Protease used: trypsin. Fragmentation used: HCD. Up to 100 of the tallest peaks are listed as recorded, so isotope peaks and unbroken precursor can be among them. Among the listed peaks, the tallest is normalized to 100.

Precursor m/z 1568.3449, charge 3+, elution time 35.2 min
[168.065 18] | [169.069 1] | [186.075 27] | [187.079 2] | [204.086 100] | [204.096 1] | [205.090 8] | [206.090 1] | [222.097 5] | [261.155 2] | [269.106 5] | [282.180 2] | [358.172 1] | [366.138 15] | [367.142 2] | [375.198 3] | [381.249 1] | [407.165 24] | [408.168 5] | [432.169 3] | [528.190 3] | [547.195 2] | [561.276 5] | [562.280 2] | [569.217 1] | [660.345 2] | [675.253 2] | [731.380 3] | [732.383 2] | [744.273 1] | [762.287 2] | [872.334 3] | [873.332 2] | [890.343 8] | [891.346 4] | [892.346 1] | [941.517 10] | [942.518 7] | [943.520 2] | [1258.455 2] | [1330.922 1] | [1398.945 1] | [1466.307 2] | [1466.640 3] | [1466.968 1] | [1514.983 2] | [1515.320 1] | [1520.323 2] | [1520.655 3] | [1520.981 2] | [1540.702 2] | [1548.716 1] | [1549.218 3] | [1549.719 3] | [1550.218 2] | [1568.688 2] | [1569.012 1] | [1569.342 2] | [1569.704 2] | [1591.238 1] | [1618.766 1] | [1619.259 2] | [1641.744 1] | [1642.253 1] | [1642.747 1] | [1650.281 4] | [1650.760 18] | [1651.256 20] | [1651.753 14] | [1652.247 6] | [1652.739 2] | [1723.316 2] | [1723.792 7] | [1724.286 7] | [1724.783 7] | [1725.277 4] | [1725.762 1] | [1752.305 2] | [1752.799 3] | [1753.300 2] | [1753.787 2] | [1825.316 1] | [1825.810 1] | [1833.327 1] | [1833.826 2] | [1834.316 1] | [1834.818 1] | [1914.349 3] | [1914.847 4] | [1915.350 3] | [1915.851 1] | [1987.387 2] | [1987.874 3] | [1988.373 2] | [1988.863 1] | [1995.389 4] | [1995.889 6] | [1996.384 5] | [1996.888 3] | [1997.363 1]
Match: unknown
Precursor neutral mass: 4702.013 Da